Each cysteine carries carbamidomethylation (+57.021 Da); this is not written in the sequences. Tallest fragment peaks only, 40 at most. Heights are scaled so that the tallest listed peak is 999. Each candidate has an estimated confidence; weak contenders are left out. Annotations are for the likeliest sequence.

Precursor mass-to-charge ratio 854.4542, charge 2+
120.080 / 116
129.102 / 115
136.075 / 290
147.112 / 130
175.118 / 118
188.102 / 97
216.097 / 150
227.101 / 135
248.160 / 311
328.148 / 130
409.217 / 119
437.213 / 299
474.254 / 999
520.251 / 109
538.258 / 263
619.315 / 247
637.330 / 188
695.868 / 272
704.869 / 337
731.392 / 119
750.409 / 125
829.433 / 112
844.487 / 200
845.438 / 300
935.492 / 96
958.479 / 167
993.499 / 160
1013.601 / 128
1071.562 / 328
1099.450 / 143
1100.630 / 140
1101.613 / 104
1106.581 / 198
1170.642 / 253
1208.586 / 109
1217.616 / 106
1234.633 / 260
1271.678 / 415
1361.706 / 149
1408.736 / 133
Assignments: 147.112 y1 +K, 248.160 y2 +T, 474.254 y4 +PE, 829.433 y7 +NLQ, 958.479 y8 +E, 1071.562 y9 +I, 1170.642 y10 +V, 1271.678 y11 +T, 1408.736 y12 +H, 704.869 y12^2+, 437.213 b4, 538.258 b5 +T, 637.330 b6 +V, 750.409 b7 +I, 993.499 b9 +EN, 1106.581 b10 +L, 1234.633 b11 +Q, 129.102 y1-18, 695.868 y12-18^2+, 520.251 b5-18, 619.315 b6-18, 1217.616 b11-17, 409.217 a4, 845.438 precursor-18^2+, 227.101 int(PE), 328.148 int(PET)
Top hit: DAIHTVIENLQPETK, good
Formula: C74H122N20O26 | Monoisotopic mass: 1706.8839 Da | Precursor mass error: +5.8 ppm | Intensity explained: 76% | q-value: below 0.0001 | Stretches of unproven order: D1-I3, P12-E13

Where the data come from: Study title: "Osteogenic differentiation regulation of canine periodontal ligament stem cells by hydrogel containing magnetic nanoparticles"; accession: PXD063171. Sample source (organism): Canis lupus lupus. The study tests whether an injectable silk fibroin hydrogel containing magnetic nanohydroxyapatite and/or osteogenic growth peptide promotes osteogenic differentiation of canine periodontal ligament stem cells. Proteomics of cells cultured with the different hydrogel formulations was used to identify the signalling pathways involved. Sample details: material: periodontal ligament stem cells. Proteins were digested with trypsin. Tandem mass spectra were obtained on Q Exactive.